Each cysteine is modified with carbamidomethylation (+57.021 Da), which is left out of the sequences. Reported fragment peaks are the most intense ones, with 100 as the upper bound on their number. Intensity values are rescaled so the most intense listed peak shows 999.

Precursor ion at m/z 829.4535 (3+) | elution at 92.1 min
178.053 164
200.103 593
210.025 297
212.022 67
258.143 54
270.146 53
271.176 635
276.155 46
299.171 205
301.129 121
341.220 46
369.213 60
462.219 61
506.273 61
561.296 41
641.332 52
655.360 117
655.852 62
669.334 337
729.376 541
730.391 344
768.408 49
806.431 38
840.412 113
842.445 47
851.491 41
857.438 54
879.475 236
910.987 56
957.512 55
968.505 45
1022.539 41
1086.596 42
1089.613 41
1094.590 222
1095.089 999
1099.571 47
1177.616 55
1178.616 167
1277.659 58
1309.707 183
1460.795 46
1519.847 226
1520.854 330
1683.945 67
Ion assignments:
y2: 276.155
y4: 462.219
y7: 729.376
y8: 857.438
y10: 1099.571
y12: 1309.707
y12++: 655.360
y14: 1519.847
y20++: 1094.590
b3: 200.103
b4: 299.171
y2-H2O: 258.143
y8-NH3: 840.412
y9-NH3: 968.505
a4: 271.176
int. PTA: 270.146
int. VPTA: 369.213
int. PTAVH: 506.273
int. PTAVHY: 669.334
y14 isotope: 1520.854
Shortlist: {"AAGVPTAVHYPIPLNKQPAVADEK": "fairly high, 90%"}
Chemical formula: C113H180N30O33; Intensity explained: 55%; Bond coverage: 9 of 23; Protein: UDP-2-acetamido-2-deoxy-3-oxo-D-glucuronate aminotransferase (wbpE, Q9HZ76); Protein's organism: Pseudomonas aeruginosa

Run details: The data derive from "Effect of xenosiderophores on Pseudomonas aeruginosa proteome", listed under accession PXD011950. The sample was obtained from Pseudomonas aeruginosa PAO1. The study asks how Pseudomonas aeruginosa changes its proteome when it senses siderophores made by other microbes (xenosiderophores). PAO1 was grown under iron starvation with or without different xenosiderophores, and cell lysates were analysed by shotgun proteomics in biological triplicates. Sample details: strain: PAO1; material: cell lysate; medium: iron-starvation medium. Digestion was done with trypsin. Tandem mass spectra were obtained on Q Exactive.